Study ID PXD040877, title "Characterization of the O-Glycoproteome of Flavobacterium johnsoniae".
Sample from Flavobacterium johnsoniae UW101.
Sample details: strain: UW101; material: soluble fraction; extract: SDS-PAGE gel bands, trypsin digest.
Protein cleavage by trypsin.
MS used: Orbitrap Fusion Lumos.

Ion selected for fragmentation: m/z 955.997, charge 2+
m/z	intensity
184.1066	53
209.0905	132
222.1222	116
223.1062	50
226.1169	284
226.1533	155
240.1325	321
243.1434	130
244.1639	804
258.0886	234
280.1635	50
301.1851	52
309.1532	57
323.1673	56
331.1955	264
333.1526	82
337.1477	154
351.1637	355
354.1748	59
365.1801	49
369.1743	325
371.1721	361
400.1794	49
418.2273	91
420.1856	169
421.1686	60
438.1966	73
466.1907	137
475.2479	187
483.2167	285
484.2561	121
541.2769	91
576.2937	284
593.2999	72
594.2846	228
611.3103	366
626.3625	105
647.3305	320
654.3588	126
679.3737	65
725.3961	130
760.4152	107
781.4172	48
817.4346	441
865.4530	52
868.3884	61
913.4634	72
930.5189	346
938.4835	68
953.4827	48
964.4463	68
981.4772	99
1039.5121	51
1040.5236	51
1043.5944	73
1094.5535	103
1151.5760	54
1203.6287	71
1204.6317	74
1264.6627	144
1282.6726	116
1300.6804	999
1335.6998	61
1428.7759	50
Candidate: [-17.0265]-QKENKPC[+57.0215]ILGLATGSSPK
P(correct): 99%
PTMs: cyclisation to pyroglutamate on the N-terminus and carbamidomethylation on C7
Molecular formula: C82H139N23O27S
Theoretical neutral mass: 1909.9931 Da
Cleavages seen: 15 of 17
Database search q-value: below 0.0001
Measured neutral mass: 1909.979 Da
Order not shown by the fragments: Q1-K2, P17-K18
Assignments: 222.1222 = b2-H2O; 223.1062 = b2-NH3; 226.1533 = y2-H2O; 240.1325 = b2; 243.1434 = internal-NK; 244.1639 = y2; 258.0886 = internal-PC[+57.0215]; 331.1955 = y3; 351.1637 = b3-H2O; 369.1743 = b3; 371.1721 = internal-PC[+57.0215]I; 418.2273 = y4; 466.1907 = b4-NH3; 475.2479 = y5; 483.2167 = b4; 484.2561 = internal-PC[+57.0215]IL; 541.2769 = internal-PC[+57.0215]ILG; 576.2937 = y6; 593.2999 = b5-H2O; 594.2846 = b5-NH3; 611.3103 = b5; 647.3305 = y7; 654.3588 = internal-PC[+57.0215]ILGL; 760.4152 = y8; 817.4346 = y9; 868.3884 = b7; 930.5189 = y10; 953.4827 = a8; 964.4463 = b8-NH3; 981.4772 = b8; 1043.5944 = y11; 1094.5535 = b9; 1151.5760 = b10; 1203.6287 = y12; 1204.6317 = y12 isotope; 1264.6627 = b11; 1282.6726 = y13-H2O; 1300.6804 = y13; 1335.6998 = b12; 1428.7759 = y14